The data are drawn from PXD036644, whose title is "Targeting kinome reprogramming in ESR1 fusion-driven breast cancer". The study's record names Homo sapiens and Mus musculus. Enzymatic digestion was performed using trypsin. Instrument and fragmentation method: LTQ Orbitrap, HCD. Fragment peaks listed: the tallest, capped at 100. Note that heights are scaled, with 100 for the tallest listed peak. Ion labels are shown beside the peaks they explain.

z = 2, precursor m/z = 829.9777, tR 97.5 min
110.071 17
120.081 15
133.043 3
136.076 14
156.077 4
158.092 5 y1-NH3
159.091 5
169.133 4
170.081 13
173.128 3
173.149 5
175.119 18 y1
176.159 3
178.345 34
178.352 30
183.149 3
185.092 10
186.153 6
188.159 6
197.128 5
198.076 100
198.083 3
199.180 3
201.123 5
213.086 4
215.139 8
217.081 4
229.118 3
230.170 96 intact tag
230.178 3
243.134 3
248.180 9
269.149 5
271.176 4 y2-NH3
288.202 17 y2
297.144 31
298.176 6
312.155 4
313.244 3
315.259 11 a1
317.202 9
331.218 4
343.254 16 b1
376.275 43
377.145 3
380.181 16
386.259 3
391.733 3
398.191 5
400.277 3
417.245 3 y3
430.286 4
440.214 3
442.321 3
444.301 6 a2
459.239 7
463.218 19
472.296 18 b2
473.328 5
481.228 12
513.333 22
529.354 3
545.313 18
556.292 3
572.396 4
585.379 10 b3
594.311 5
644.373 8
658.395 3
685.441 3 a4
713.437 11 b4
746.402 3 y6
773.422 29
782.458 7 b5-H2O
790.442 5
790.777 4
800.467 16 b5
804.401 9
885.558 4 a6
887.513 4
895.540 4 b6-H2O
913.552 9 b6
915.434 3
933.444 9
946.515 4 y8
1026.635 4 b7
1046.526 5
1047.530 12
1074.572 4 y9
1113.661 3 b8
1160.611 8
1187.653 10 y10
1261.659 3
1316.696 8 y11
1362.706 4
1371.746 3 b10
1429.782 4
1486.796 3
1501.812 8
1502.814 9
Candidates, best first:
1. [TMT6plex]-LELQSLLSEELR (0.99)
Molecular formula: C70[13C]4H128N17[15N]O24; Calculated monoisotopic mass: 1657.9453 Da; Precursor error: -2.7 ppm; Intensity explained: 30%; Cleavages seen: 11 of 11; Source protein: DNA helicase MCM9 (MCM9, Q9NXL9); Order taken from the database: none